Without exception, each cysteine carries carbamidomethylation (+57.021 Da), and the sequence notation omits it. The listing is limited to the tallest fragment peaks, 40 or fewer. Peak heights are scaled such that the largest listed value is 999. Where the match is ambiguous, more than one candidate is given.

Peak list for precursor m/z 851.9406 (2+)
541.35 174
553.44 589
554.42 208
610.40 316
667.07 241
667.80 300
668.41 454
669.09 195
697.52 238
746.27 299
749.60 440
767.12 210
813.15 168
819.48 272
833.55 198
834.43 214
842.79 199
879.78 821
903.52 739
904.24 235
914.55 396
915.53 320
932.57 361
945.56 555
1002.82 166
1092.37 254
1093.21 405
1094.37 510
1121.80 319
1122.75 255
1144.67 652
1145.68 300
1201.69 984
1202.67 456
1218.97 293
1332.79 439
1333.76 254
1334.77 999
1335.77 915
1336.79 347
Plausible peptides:
* VATVMGPEVTAEELTR (fairly high, 90%)
Chemical formula: C72H123N19O26S
Calculated mass: 1701.8607 Da
Precursor mass error: +3.5 ppm
Intensity explained: 27%
Residues whose order the peaks leave open: V1-A2, T3-V4, P7-V9, T10-R16
Fragment annotation:
541.35: b(6)-H2O
667.07: y(12)(2+)
767.12: y(14)(2+)
819.48: y(7)
842.79: parent-H2O(2+)
1144.67: y(10)
1145.68: y(10)+i
1201.69: y(11)
1202.67: y(11)+i
1332.79: y(12)
1333.76: y(12)+i

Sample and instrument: Species of origin: Chlamydomonas reinhardtii. Co-fractionation mass spectrometry (CF-MS) of Chlamydomonas reinhardtii native protein extracts, used to find conserved plant protein complexes. Whole-organism extract of strain UTEX 90 was separated by size exclusion and by ion exchange chromatography. An attempted nuclear extract of the cell-wall-less strain UTEX 2337 was separated by size exclusion. Each fraction was analysed by LC-MS/MS. Experimental condition: run type: fraction series; strain: UTEX 2337 (cell wall-less); material: whole cells; extract: nuclear extract (CelLytic PN kit); method: size exclusion fractionation (BioSep-SEC-s4000), Orbitrap Fusion; fraction: 27. The peptides come from proteins digested with trypsin. Fragment masses are of low resolution, good to about 0.5 m/z.